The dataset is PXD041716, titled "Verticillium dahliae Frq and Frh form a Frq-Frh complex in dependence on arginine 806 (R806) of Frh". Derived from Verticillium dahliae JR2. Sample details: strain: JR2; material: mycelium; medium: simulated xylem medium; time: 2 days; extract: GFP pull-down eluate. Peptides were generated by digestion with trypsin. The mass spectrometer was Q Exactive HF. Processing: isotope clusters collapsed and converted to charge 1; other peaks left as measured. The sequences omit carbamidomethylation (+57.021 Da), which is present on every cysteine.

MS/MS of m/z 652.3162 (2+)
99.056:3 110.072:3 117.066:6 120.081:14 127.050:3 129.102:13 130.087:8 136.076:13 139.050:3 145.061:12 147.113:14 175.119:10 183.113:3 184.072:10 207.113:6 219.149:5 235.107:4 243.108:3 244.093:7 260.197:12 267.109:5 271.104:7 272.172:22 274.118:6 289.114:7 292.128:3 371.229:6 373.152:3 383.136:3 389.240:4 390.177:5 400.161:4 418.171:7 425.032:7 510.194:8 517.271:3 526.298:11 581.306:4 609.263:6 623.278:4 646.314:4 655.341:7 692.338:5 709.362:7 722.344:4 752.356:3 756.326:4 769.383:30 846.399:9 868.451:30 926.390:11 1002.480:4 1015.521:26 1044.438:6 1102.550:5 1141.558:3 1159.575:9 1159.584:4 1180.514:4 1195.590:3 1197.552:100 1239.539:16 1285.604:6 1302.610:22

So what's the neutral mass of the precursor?
From (m/z − 1.00728) × 2 we get 1302.618 Da.

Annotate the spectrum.
769.383 y6, 868.451 y7, 1015.521 y8, 120.081 immonium F, 147.113 y1, 129.102 y1-H2O, 145.061 b2, 260.197 y2, 526.298 y4, 184.072 b3-H2O, 1159.575 y10, 130.087 y1-NH3, 510.194 int NEHE, 244.093 int NE, 655.341 y5, 271.104 b4-H2O, 418.171 b5-H2O, 289.114 b4, 371.229 y3-H2O, 274.118 int GSF-H2O, 117.066 a2, 207.113 int SF-CO, 1044.438 b10, 267.109 int EH, 1102.550 y9, 389.240 y3, 235.107 int SF, 127.050 b2-H2O, 110.072 immonium H, 292.128 int GSF, 752.356 y6-NH3, 1141.558 y10-H2O

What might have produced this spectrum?
GSGSFVNEHEIK
Probability: 99%

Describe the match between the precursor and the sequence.
We calculate m/z 652.3175, so the error is -2.0 ppm.

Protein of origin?
Dihydrolipoyl dehydrogenase (BJF96_g10033, A0A2J8D0L6), residues 153 to 164.

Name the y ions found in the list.
y1, y2, y3, y4, y5, y6, y7, y8, y9 and y10.

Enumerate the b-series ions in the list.
b2, b4 and b10.